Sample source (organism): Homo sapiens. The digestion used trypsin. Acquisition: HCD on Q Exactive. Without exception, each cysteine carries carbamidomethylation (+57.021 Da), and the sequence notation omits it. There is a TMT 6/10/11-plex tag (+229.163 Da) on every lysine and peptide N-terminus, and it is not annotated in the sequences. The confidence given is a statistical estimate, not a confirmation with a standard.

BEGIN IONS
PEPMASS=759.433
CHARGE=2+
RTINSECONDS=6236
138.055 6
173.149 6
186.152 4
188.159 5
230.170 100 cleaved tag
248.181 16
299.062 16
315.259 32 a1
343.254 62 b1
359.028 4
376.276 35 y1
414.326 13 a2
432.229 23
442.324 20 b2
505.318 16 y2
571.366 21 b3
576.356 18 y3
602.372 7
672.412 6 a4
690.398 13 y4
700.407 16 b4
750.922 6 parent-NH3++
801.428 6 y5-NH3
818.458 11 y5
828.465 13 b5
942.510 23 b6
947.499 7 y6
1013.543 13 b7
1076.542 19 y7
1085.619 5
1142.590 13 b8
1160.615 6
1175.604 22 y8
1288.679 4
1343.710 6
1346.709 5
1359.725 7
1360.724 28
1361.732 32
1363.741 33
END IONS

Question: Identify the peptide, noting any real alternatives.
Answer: LVEEQNAEK
Reliability: 99%

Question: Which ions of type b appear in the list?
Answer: b1, b2, b3, b4, b5, b6, b7 and b8.

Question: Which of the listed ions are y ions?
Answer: y1, y2, y3, y4, y5, y6, y7 and y8.

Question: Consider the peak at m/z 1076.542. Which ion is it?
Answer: Peak at m/z 1076.542, assigned y7: the last 7 residues (EEQNAEK), charge 1+.